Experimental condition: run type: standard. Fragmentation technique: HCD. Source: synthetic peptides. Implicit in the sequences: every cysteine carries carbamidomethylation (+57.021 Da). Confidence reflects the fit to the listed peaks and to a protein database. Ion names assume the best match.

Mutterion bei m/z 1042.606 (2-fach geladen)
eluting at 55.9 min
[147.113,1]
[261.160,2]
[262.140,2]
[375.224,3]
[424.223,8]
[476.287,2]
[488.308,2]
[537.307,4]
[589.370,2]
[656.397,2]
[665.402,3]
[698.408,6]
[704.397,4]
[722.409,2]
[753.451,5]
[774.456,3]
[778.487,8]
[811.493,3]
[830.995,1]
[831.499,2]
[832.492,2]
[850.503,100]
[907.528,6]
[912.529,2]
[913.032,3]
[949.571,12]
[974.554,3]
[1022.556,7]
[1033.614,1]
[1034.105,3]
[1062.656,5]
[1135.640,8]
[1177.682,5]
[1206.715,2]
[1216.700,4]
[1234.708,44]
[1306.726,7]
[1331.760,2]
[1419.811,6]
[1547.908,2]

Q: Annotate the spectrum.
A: 147.113 y1 | 262.140 y2 | 375.224 y3 | 488.308 y4 | 656.397 y6 | 753.451 y7 | 850.503 y8 | 949.571 y9 | 1062.656 y10 | 1177.682 y11 | 1306.726 y12 | 1419.811 y13 | 1547.908 y14 | 774.456 y14 2+ | 830.995 y15 2+ | 912.529 y16 2+ | 261.160 b2 | 424.223 b3 | 537.307 b4 | 665.402 b5 | 778.487 b6 | 907.528 b7 | 1022.556 b8 | 1135.640 b9 | 1234.708 b10 | 1331.760 b11 | 832.492 y8-H2O | 1216.700 b10-H2O | 1206.715 a10 | 476.287 PPPAI internal | 589.370 PPPAII internal | 831.499 y15 2+ 13C | 913.032 y16 2+ 13C

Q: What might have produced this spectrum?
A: IFYLKLEDLVPPPAIIDK
How sure: 99%

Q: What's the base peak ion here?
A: m/z 850.503 corresponds to y8, i.e. the last 8 residues (PPPAIIDK), charge 1+.

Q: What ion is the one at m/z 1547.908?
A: The peak at m/z 1547.908 comes from y14, that is, the last 14 residues (KLEDLVPPPAIIDK), charge 1+.

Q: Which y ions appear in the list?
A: y1, y2, y3, y4, y6, y7, y8, y9, y10, y11, y12, y13, y14, y15 and y16.

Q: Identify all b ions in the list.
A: b2, b3, b4, b5, b6, b7, b8, b9, b10 and b11.